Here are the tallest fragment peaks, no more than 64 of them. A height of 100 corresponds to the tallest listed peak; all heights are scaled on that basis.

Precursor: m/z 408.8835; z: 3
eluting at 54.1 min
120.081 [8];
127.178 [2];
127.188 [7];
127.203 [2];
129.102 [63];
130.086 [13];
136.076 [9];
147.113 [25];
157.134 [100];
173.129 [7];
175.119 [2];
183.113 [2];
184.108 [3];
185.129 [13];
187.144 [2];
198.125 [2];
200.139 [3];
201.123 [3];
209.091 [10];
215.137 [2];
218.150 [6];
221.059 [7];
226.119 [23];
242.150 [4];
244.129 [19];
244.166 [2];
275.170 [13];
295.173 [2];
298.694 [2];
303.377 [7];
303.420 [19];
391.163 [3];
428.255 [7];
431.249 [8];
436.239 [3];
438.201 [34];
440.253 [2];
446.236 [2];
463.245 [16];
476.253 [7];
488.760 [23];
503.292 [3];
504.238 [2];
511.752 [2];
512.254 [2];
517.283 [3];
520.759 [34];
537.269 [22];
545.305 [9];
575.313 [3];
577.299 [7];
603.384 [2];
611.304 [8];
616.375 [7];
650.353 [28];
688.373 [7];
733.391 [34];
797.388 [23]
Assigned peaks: 147.11 [y1], 438.20 [y4], 537.27 [y5], 650.35 [y6], 797.39 [y7], 463.25 [y8^2], 520.76 [y9^2], 577.30 [y10^2], 185.13 [b2], 688.37 [b6], 129.10 [y1-18], 130.09 [y1-17], 733.39 [y7-64], 431.25 [y8-64^2], 488.76 [y9-64^2], 511.75 [y9-18^2], 545.31 [y10-64^2], 157.13 [a2], 244.13 [int(DK)], 391.16 [int(DKM[Oxidation])], 512.25 [y9-18^2 isotope]
Putative IDs:
1. AIDKM[Oxidation]IVM[Oxidation]GSK (confident)
Modifications: oxidation on M5 and oxidation on M8
Elemental formula: C51H93N13O17S2
Intensity explained: 71%
Cleavages seen: 8 of 10
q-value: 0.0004

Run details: Proteolysis was carried out with trypsin. Ion dissociation was performed by HCD.